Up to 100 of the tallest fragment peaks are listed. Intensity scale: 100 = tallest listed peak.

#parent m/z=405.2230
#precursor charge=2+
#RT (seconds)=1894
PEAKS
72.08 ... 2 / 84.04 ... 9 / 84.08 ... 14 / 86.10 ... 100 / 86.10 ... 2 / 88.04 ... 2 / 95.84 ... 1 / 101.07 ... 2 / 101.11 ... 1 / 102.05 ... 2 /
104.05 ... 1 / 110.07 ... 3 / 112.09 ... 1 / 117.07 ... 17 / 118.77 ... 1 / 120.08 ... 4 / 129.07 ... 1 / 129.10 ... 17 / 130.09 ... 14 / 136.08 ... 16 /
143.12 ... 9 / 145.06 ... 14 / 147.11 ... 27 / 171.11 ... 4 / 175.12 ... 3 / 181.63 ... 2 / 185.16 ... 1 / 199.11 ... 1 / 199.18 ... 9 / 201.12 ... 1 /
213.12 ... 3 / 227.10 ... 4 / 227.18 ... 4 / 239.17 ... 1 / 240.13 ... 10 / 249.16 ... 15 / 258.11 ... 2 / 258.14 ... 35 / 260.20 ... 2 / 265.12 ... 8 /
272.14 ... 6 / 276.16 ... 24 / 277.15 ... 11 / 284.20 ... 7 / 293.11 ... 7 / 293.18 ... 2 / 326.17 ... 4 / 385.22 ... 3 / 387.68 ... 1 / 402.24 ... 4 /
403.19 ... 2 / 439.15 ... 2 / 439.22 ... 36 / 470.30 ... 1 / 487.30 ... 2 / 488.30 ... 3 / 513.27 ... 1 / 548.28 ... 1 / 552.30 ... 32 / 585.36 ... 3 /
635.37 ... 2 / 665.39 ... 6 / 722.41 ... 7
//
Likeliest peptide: SGLLYEK [confident, 99%]
Elemental formula: C37H60N8O12
Calculated mass: 808.4331 Da
Precursor mass error: -2.0 ppm
Matched intensity: 85%
Backbone bonds with an ion: 6 of 6
Residues the ladder does not order: none
Matched peaks: 84.04: imm. E-H2O; 84.08: imm. K-NH3; 86.10: imm. L/I; 101.11: imm. K; 102.05: imm. E; 117.07: a2; 129.10: y1-H2O; 130.09: y1-NH3; 136.08: imm. Y; 143.12: internal GL-CO; 145.06: b2; 147.11: y1; 171.11: internal GL; 199.18: internal LL-CO; 227.18: internal LL; 240.13: b3-H2O; 249.16: internal LY-CO; 258.14: b3; 265.12: internal YE-CO; 276.16: y2; 277.15: internal LY; 284.20: internal GLL; 293.11: internal YE; 439.22: y3; 552.30: y4; 665.39: y5; 722.41: y6

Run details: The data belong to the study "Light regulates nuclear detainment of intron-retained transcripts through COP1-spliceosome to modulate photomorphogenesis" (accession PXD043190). Source organism: Arabidopsis thaliana. Recorded for this sample: genotype: DCS3 overexpression (HA tag); treatment: immunoprecipitation bait DCS3 (HA tag). Proteolysis: trypsin. Instrument and fragmentation method: Orbitrap Fusion, HCD.